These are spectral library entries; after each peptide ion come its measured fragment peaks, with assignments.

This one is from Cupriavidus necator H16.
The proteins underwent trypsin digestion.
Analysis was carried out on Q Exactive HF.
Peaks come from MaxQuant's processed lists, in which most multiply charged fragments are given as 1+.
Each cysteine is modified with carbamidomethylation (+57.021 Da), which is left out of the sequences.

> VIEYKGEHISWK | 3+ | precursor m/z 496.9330
[
101.11   39 <immonium K>
102.06   79 <immonium E>
110.07   257 <immonium H>
120.08   34
129.07   39
129.10   999 <y1-H2O>
130.07   41
130.09   280 <y1-NH3>
136.08   168 <immonium Y>
141.07   33
147.11   346 <y1>
159.08   41
159.09   161 <immonium W>
171.12   31
175.03   31
175.12   35
185.17   811 <a2>
190.36   34
197.13   174
211.81   91
211.83   60
213.16   84 <b2>
215.14   153 <int(IE-CO)>
225.10   38
243.13   71 <int(IE)>
251.15   31 <int(HI)>
265.12   141
274.12   33 <int(SW)>
324.13   57 <int(GEH)>
333.19   76 <y2>
412.62   37
420.22   121 <y3>
670.36   57 <y5>
856.43   182 <y7>
984.51   48 <y8>
]
Posterior probability: 0.99

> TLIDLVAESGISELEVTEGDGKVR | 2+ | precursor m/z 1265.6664
[
163.76   65
175.12   226 <y1>
187.14   399 <a2>
210.43   212
210.46   134
215.14   489 <b2>
229.12   125 <int(ID)>
278.85   67
294.02   67
309.31   65
330.17   89 <int(ISE)>
342.20   226 <int(LID)>
425.24   236 <b4-H2O>
443.25   504 <b4>
459.30   999 <y4>
524.31   192
528.34   110 <a5>
539.32   61
542.32   75
556.33   235 <b5>
574.33   88 <y5>
631.35   204 <y6>
655.40   99 <b6>
726.44   100 <b7>
861.44   148 <y8>
1016.48   71
1089.55   93 <y10>
1102.56   77
1377.40   76
1387.40   83
1418.71   289 <y13>
1467.26   74
1531.79   104 <y14>
1588.81   236 <y15>
1589.83   73
1675.83   326 <y16>
1804.91   78 <y17>
1805.89   103
1875.91   262 <y18>
2415.61   76
]
Posterior probability: 0.99

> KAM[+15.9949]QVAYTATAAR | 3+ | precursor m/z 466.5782
[
101.07   76 <immonium Q>
112.09   34 <immonium R-NH3>
115.09   37
116.07   30
119.05   73
129.10   113
136.08   999 <immonium Y>
138.06   37
145.10   144 <int(TA-CO)>
155.08   37 <int(TA-H2O)>
158.09   70 <y1-NH3>
173.09   102 <int(TA)>
175.12   242 <y1>
192.10   45
200.14   32 <b2>
219.08   31 <int(AM[+15.9949])>
226.12   29
229.13   69 <y2-NH3>
237.12   43
246.16   58 <y2>
247.11   36
300.17   38 <y3-NH3>
317.19   149 <y3>
347.18   35 <b3>
364.20   35
375.17   30 <int(M[+15.9949]QV)>
418.24   303 <y4>
446.21   32 <int(AM[+15.9949]QV)>
458.21   33 <b4-NH3>
471.26   49 <y5-H2O>
475.23   86 <b4>
489.28   280 <y5>
572.31   30 <y6-H2O>
574.30   118 <b5>
590.33   189 <y6>
600.31   32
645.34   167 <b6>
735.38   43 <y7-H2O>
753.39   115 <y7>
808.40   40 <b7>
]
Posterior probability: 0.99

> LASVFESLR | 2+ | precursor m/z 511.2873
[
101.07   75
102.06   60 <immonium E>
107.99   46
110.07   68
120.08   410 <immonium F>
128.15   56
129.10   159
130.09   78
136.08   93
136.14   49
141.10   125
143.12   246
143.67   51
147.11   140
157.13   999 <a2>
158.09   121 <y1-NH3>
159.11   475 <int(SV-CO)>
175.12   362 <y1>
185.13   664 <b2>
187.11   120 <int(SV)>
201.12   74 <int(SL)>
210.51   271
227.14   720
240.13   139
240.16   45
249.12   61 <int(FE-CO)>
254.15   330 <b3-H2O>
256.20   121
272.16   118 <b3>
275.15   75
277.12   70 <int(FE)>
284.20   74
319.20   71
375.24   195 <y3>
434.22   54
504.28   153 <y4>
651.35   659 <y5>
750.41   116 <y6>
837.45   687 <y7>
908.48   283 <y8>
]
Posterior probability: 0.99